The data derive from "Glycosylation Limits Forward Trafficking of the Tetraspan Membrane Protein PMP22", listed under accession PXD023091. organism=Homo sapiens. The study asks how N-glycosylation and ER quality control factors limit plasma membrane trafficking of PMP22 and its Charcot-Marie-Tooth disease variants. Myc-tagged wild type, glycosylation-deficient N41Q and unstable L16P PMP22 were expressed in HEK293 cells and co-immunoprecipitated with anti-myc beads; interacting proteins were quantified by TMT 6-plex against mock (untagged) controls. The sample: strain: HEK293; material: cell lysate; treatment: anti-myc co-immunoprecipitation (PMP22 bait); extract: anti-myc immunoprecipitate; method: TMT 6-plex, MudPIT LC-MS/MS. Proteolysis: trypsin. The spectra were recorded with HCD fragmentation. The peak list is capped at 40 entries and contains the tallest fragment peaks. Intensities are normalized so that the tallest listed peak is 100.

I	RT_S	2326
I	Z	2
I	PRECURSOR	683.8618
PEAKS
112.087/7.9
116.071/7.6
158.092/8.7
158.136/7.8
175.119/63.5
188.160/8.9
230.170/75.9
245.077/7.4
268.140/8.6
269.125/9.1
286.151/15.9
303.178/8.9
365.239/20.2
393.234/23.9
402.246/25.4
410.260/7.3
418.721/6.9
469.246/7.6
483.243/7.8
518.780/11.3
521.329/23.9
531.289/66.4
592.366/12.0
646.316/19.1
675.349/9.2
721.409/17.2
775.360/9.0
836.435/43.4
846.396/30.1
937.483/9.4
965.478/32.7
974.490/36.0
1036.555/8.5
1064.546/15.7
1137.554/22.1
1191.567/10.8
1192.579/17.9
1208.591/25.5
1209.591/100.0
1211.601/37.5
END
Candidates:
1. YK[TMT6plex]AEDEVQR - very strong
PTMs: a TMT 6/10/11-plex tag on K2; Chemical formula: C56[13C]4H96N15[15N]O20; Share of listed intensity explained: 59%; Bonds covered: 7 of 8; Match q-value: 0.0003; Neutral mass: 1365.709 Da; Residues whose order the peaks leave open: Y1-K2
Peak annotations:
imm(R-NH3)	112.087
y1-NH3	158.092
y1	175.119
intact tag	230.170
internal-ED	245.077
y2-NH3	286.151
y2	303.178
y3	402.246
b5++	418.721
b6++	483.243
b2	521.329
y4	531.289
b3	592.366
y5	646.316
prec-NH3++	675.349
b4	721.409
y6	775.360
b5	836.435
y7	846.396
a6	937.483
b6	965.478
a7	1036.555
b7	1064.546